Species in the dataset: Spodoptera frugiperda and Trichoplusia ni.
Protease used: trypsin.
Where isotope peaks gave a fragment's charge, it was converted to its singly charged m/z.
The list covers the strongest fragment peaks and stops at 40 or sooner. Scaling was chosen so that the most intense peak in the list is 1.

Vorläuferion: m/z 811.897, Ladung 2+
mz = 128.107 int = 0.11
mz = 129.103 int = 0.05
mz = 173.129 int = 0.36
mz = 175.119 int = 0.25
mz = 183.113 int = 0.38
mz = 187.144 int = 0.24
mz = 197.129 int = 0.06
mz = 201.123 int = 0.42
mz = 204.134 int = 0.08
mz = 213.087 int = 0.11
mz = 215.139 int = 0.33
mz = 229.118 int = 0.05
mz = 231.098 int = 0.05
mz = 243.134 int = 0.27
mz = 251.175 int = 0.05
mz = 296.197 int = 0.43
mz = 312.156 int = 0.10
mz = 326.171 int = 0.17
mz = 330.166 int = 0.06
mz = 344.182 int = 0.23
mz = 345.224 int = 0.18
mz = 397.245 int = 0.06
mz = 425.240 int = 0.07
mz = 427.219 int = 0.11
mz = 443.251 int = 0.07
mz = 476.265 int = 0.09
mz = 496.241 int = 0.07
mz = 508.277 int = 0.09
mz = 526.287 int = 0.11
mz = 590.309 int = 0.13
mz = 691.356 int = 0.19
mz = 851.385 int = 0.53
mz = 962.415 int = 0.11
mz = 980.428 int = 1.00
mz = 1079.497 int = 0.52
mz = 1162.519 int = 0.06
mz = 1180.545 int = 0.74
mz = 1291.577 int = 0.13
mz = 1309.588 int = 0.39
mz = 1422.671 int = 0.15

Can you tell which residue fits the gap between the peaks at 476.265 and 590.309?
The gap comes to 114.044. The residue that fits is asparagine (N), residue mass 114.043.

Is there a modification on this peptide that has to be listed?
Yes; carbamidomethylation on C8.

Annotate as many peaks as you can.
- y1 +R, 175.119
- y3 +GL, 345.224
- y4 +M, 476.265
- y5 +N, 590.309
- y6 +T, 691.356
- y7 +C(+57.02), 851.385
- y8 +E, 980.428
- y9 +V, 1079.497
- y10 +T, 1180.545
- y11 +E, 1309.588
- y12 +L, 1422.671
- b2 +VT, 201.123
- b4 +LE, 443.251
- y8-H2O, 962.415
- y11-H2O, 1291.577
- b2-H2O, 183.113
- b3-H2O, 296.197
- b4-H2O, 425.240
- b5-H2O, 526.287
- a2, 173.129
- TL-CO internal, 187.144
- TL-H2O internal, 197.129
- ET-H2O internal, 213.087
- TL internal, 215.139
- VE internal, 229.118
- ET internal, 231.098
- LE internal, 243.134
- ETV-H2O internal, 312.156
- TLE-H2O internal, 326.171
- ETV internal, 330.166
- TLE internal, 344.182

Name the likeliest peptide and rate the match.
VTLETVEC(+57.02)TNMGLR
How sure: 99%

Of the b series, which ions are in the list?
b2 and b4.

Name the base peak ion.
The peak at m/z 980.428 is assigned to y8, which represents the last 8 residues (ECTNMGLR), charge 1+.